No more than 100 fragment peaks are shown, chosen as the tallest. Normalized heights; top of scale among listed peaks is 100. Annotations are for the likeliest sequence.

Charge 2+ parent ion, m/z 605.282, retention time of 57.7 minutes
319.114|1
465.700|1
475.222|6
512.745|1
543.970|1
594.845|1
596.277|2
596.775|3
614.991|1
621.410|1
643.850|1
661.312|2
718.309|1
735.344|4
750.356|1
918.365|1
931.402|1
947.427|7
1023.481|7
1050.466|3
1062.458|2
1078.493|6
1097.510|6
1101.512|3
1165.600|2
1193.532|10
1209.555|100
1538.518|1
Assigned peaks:
- 1209.555: prec
- 947.427: b_7
- 1023.481: y_8
- 475.222: y_4
- 735.344: b_5
- 596.775: prec-17^2
- 661.312: y_5
- 596.277: prec-18^2
- 465.700: b_7-17^2
- 718.309: b_5-17
Peptide call: WPQHWPDML
Assignment confidence: firm
PTMs: none; Elemental formula: C58H76N14O13S; Theoretical neutral mass: 1208.5437 Da; Bonds covered: 4 of 8; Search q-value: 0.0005; Protein: Exportin-5 (XPO5, Q9HAV4); Residues: 128-136; Species: Homo sapiens; Measured neutral mass: 1208.549 Da; Order taken from the database: P2-H4, P6-D7, M8-L9

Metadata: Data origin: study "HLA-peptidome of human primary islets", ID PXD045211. Sample: Homo sapiens. Experimental condition: material: pancreatic islets; clinical group: non-diabetic donor; treatment: none (untreated); extract: HLA class I-bound peptides (W6/32 immunoprecipitation). The samples were not digested with a protease. Spectra were acquired on timsTOF SCP.